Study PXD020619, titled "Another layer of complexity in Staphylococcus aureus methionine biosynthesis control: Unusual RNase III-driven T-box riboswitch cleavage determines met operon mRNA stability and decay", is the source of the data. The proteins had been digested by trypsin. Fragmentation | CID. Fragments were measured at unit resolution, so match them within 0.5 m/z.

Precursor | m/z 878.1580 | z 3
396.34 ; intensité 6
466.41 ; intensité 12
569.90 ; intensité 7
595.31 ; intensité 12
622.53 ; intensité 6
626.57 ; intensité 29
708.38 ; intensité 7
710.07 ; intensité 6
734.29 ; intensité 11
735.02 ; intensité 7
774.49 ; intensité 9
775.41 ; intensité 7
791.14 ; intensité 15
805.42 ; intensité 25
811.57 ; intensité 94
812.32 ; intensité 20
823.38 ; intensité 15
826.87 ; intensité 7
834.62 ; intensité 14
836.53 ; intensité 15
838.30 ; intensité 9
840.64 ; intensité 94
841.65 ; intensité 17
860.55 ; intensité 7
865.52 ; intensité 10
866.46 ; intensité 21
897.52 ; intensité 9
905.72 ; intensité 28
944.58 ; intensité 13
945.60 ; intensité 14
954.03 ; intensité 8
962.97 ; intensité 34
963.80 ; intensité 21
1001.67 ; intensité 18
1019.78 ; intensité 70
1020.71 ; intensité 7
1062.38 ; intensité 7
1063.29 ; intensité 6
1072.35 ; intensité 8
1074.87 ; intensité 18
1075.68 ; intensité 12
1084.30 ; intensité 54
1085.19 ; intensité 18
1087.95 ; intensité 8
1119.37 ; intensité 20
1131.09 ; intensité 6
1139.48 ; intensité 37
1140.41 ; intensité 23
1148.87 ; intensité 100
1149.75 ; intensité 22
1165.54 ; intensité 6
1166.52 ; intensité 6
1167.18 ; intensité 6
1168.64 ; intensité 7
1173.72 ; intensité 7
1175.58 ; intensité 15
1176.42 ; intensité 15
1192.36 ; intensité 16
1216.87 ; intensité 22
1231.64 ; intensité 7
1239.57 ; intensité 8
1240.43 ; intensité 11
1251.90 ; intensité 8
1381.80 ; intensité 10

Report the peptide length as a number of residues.
A total of 22 residues.

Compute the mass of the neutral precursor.
(m/z − 1.00728) × 3 = 2631.452 Da.

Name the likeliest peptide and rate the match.
ISK(+8)EELDQTLTDLHK(+8)ENLLLQK(+8)
ID confidence: 99%
Not ruled out: none

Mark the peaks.
396.34 → y3
466.41 → b4
569.90 → y9 2+
595.31 → b5
622.53 → y5
626.57 → y10 2+
708.38 → b6
734.29 → y12 2+
791.14 → y13 2+
805.42 → b7-H2O
811.57 → y20 3+
823.38 → b7
840.64 → y21 3+
865.52 → y7
905.72 → y15 2+
962.97 → y16 2+
1001.67 → y8
1019.78 → y17 2+
1084.30 → y18 2+
1119.37 → b19 2+
1148.87 → y19 2+
1165.54 → b10
1175.58 → b20 2+
1216.87 → y20 2+
1239.57 → b21 2+
1381.80 → b12

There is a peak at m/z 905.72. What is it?
Identity of m/z 905.72: y15 2+ - the last 15 residues (QTLTDLHKENLLLQK), charge 2+.

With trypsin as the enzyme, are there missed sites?
No missed cleavages.